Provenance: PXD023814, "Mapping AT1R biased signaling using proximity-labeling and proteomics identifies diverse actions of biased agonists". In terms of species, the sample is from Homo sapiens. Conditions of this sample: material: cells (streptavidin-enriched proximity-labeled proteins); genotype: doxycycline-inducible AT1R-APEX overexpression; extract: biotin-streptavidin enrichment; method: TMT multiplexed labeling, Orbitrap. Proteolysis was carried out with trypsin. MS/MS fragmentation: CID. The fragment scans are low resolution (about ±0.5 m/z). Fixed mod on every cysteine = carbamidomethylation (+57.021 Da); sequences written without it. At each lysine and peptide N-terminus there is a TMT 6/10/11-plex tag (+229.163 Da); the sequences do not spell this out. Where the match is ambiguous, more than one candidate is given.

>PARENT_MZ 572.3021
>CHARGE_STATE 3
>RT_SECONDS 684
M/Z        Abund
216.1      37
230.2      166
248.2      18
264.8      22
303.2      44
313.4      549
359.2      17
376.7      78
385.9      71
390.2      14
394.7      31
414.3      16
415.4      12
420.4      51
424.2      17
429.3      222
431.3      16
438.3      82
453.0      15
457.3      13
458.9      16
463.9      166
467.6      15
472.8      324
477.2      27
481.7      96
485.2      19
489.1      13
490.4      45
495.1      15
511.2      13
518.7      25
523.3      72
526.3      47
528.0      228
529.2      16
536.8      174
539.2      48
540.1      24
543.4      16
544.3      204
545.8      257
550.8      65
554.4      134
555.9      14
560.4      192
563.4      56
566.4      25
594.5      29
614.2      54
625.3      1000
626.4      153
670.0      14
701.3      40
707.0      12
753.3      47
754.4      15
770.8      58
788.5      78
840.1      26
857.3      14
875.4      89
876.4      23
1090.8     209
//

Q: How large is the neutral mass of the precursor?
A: 1713.884 Da, from (m/z − 1.00728) × 3.

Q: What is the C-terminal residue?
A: Arginine, symbol R.

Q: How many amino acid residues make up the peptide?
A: It contains 14 residues.

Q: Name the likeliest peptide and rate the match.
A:
- LAAESSSSQPPQQR [99%]

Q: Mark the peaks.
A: y3^2 at 216.1, y4^2 at 264.8, y2 at 303.2, y5^2 at 313.4, b7-18^2 at 429.3, b7^2 at 438.3, y8^2 at 463.9, b8-18^2 at 472.8, b8^2 at 481.7, y4 at 528.0, b9-18^2 at 536.8, b9^2 at 545.8, parent-18^3 at 566.4, b10^2 at 594.5, b4 at 614.2, y5 at 625.3, y5 isotope at 626.4, b5 at 701.3, y6 at 753.3, y6 isotope at 754.4, b13^2 at 770.8, b6 at 788.5, b7 at 875.4, b7 isotope at 876.4

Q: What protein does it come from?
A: Dystrobrevin alpha (DTNA, Q9Y4J8), residues 444 to 457.

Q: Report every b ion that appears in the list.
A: b4, b5, b6, b7, b8, b9, b10 and b13.